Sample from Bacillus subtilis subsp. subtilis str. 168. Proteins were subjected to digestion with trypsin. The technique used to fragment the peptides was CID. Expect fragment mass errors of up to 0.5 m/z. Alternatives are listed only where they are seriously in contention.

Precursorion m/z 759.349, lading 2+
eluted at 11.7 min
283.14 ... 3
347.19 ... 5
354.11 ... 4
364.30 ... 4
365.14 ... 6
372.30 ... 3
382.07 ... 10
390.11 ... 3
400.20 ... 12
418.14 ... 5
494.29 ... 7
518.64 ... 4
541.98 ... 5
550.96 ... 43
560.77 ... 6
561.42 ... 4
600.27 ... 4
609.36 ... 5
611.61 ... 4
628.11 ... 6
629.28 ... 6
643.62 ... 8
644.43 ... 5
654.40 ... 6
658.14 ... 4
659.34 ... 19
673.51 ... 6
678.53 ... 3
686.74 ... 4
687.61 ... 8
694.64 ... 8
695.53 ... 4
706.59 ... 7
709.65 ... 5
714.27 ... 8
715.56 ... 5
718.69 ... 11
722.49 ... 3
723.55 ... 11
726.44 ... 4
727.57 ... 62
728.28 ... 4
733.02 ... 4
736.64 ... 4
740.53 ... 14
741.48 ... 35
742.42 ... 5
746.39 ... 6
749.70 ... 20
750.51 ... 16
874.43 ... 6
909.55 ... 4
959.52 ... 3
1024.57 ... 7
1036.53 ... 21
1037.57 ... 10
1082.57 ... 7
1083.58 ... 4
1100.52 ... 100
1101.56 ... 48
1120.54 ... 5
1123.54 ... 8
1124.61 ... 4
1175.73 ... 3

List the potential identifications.
GSSSVPEQHDVTM(+15.99)K
Posterior probability: 0.99

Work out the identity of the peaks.
400.20 b5-18
418.14 b5
494.29 y4
550.96 y9^2
609.36 y5
687.61 y12^2
728.28 y6-18
746.39 y6
874.43 y7
909.55 b9
1024.57 b10
1082.57 y9-18
1100.52 y9
1101.56 y9 iso1
1123.54 b11
1124.61 b11 iso1

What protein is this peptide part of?
Spore protein YabP (yabP, P37558), residues 9 to 22.

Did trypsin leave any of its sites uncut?
The peptide contains none.

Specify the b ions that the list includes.
b5, b9, b10 and b11.

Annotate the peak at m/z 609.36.
The peak at m/z 609.36 is y5: the last 5 residues (DVTMK), charge 1+.